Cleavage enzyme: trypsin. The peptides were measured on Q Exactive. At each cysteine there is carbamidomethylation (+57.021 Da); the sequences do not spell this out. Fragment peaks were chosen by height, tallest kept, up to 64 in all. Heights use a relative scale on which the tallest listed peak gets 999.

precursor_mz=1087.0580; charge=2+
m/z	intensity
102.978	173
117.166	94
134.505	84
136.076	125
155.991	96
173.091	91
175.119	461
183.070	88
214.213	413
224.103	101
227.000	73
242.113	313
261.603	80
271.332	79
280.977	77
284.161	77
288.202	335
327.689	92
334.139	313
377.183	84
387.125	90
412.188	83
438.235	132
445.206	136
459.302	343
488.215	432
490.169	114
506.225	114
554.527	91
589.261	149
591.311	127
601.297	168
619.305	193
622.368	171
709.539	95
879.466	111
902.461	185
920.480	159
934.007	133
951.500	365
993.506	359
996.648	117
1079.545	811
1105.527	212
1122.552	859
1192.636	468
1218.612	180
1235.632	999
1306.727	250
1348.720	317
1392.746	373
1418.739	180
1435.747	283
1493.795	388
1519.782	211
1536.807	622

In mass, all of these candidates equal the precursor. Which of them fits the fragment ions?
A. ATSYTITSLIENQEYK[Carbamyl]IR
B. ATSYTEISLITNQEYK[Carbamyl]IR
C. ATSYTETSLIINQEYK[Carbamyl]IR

ATSYTITSLIENQEYK[Carbamyl]IR, listed as A. A count of matched b and y ions gives 12 for A, 8 for B and 7 for C.

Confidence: highly likely, 90%
Explained peaks: 136.076 imm. Y, 173.091 b2, 175.119 y1, 242.113 b3-H2O, 288.202 y2, 459.302 y3, 506.225 b5-H2O, 619.305 b6-H2O, 622.368 y4, 879.466 y6, 993.506 y7, 1105.527 y8-NH3, 1122.552 y8, 1218.612 y9-NH3, 1235.632 y9, 1348.720 y10, 1435.747 y11, 1519.782 y12-NH3, 1536.807 y12